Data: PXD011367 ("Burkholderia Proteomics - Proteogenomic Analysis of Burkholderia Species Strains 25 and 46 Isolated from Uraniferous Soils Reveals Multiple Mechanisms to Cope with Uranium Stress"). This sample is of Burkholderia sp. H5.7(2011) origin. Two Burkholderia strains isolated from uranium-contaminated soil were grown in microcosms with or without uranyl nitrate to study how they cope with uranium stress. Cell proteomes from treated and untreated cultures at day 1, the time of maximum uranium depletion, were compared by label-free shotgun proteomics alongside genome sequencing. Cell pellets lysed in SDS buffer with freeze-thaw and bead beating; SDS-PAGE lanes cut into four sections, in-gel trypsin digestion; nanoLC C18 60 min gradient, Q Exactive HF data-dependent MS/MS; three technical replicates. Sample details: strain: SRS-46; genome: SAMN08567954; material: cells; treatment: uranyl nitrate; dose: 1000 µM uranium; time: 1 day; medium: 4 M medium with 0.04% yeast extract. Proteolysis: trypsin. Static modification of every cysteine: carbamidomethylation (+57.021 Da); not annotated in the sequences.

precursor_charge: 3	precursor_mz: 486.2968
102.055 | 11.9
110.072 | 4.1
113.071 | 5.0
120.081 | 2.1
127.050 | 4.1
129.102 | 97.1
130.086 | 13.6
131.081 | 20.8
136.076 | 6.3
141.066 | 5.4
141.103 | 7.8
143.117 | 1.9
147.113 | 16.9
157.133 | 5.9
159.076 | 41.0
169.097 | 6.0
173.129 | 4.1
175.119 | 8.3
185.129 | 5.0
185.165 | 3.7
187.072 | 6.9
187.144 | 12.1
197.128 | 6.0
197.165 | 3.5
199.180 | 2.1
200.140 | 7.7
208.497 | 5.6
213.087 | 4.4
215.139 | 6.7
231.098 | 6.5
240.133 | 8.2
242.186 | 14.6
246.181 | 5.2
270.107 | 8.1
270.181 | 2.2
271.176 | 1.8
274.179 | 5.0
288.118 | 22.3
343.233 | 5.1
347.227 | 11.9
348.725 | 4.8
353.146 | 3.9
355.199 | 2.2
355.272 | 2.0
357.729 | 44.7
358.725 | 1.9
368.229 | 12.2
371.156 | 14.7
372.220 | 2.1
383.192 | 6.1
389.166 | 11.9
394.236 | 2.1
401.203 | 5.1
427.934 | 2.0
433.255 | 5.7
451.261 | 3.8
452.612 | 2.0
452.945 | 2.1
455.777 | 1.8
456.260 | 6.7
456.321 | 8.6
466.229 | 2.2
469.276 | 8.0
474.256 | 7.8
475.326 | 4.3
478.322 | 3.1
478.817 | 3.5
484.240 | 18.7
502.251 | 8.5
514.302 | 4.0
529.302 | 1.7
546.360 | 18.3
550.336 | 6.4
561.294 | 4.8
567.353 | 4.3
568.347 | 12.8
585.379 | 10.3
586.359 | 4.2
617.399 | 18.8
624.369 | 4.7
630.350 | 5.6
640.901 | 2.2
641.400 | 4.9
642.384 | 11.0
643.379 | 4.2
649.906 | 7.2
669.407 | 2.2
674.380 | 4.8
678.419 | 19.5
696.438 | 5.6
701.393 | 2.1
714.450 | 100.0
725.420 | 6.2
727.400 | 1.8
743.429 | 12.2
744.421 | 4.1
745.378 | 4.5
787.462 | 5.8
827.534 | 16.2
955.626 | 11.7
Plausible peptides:
* TGETIKIPAAKTVK [firm]
Modified residues: none; Calculated mass: 1455.8661 Da; Mass error: +1.7 ppm; Bond coverage: 13 of 13; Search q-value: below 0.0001; Source protein: Bacterial DNA-binding family protein (hupB, A0A081V8L5); Position in protein: 65-78; Observed mass: 1455.869 Da
Fragment matches: imm E = 102.055; y1-H2O = 129.102; y1-NH3 = 130.086; a2 = 131.081; b2-H2O = 141.066; internal PA-CO = 141.103; y1 = 147.113; b2 = 159.076; internal PA = 169.097; internal GE = 187.072; internal TI-CO = 187.144; internal TI-H2O = 197.128; internal AK = 200.140; internal ET-H2O = 213.087; internal TI = 215.139; internal ET = 231.098; internal PAA = 240.133; internal IK = 242.186; y2 = 246.181; b3-H2O = 270.107; internal AAK = 271.176; b3 = 288.118; internal TIK = 343.233; y3 = 347.227; y7-H2O(2+) = 348.725; internal IKI = 355.272; y7(2+) = 357.729; internal PAAK = 368.229; b4-H2O = 371.156; b7(2+) = 372.220; b4 = 389.166; internal GETI = 401.203; y13(3+) = 452.612; y13(3+) iso1 = 452.945; b9(2+) = 456.260; internal TIKI = 456.321; internal PAAKT = 469.276; a5 = 474.256; y4 = 475.326; y9(2+) = 478.322; b5-H2O = 484.240; b5 = 502.251; y5 = 546.360; internal PAAKTV = 568.347; y11(2+) = 585.379; y6 = 617.399; b6 = 630.350; y12-H2O(2+) = 640.901; y12(2+) = 649.906; y13-H2O(2+) = 669.407; y13(2+) = 678.419; y7-H2O = 696.438; y7 = 714.450; b7-H2O = 725.420; b7 = 743.429; y8 = 827.534; y9 = 955.626